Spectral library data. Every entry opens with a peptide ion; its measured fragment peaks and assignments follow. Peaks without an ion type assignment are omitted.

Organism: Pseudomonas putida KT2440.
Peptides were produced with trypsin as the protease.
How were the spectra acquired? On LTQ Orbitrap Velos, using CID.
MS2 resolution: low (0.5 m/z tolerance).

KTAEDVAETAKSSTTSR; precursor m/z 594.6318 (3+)
827.52[999] y16^2
777.07[526] y15^2
638.29[414] y6
818.54[208] y16-H2O^2
741.38[176] y14^2
766.37[143] y7
469.88[121] y9^2
619.33[95] y12^2
551.29[93] y5
430.39[92] b4
844.41[65] b8
639.33[58] y6 13C
644.41[51] b6
837.47[42] y8
938.51[40] y9
552.46[35] y5 13C
431.50[32] b4 13C
845.49[32] b8 13C
230.19[31] b2
945.42[30] b9
715.40[28] b7
Reliability: 99%

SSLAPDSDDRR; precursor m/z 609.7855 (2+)
331.21[999] y2
270.07[629] b3-H2O
648.22[354] y5
843.20[346] y7-NH3
466.34[332] y8^2
888.20[324] b9
288.18[257] b3
359.28[255] b4
842.23[165] y7-H2O
446.31[161] y3
889.28[119] b9 13C
844.21[113] y7-NH3 13C
649.23[111] y5 13C
Reliability: 99%

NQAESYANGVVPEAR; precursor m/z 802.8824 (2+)
472.15[999] y4
1133.36[632] b11
652.30[421] y6-H2O
1134.29[328] b11 13C
670.34[321] y6
571.19[248] y5
473.23[232] y4 13C
727.29[206] y7
764.12[178] b7
912.29[159] y9
671.32[132] y6 13C
246.03[128] y2
693.07[112] b6
653.20[96] y6-H2O 13C
443.03[93] b4
572.13[81] y5 13C
709.31[80] y7-H2O
1362.47[75] y13
Reliability: 99%